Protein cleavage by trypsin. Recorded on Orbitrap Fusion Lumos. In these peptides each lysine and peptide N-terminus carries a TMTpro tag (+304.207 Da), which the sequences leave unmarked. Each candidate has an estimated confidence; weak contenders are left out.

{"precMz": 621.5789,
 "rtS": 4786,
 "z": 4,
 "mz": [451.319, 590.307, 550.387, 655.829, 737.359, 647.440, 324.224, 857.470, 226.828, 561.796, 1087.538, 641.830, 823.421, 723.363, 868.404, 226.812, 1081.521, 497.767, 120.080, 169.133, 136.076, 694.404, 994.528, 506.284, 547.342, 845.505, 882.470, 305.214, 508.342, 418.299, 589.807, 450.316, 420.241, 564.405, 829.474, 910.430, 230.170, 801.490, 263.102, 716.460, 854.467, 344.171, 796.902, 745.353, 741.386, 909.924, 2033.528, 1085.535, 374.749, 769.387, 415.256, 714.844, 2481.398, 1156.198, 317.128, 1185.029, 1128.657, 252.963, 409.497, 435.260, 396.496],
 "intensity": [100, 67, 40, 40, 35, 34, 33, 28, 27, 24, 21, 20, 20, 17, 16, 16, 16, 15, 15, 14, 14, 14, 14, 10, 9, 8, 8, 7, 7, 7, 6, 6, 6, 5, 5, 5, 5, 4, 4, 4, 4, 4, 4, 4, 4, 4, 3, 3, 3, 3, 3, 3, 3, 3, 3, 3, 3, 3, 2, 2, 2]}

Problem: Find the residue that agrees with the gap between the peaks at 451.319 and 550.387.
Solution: They sit 99.068 apart, and that matches valine (V) (residue mass 99.068).

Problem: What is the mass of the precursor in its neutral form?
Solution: 2482.286 Da, where the mass equals 4 times (m/z − 1.00728).

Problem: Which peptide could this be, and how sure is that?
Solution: LEFYHQGMYFDTPVK
Certainty: very strong
Next best: none

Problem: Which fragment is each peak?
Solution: 451.319 = y1, 590.307 = b7^2, 550.387 = y2, 655.829 = b8^2, 737.359 = b9^2, 647.440 = y3, 324.224 = y3^2, 857.470 = b4, 561.796 = b6^2, 868.404 = b11^2, 497.767 = b5^2, 120.080 = immonium F, 136.076 = immonium Y, 694.404 = b3, 994.528 = b5, 547.342 = b2, 845.505 = y5-H2O, 305.214 = intact tag, 418.299 = b1, 829.474 = a4, 910.430 = b12-H2O^2+i, 263.102 = internal FD, 909.924 = b12-H2O^2, 374.749 = y4^2, 317.128 = internal QGM

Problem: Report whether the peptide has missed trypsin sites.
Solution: No missed sites.

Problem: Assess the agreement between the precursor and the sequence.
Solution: The computed m/z is 621.5786; the error is therefore +0.5 ppm.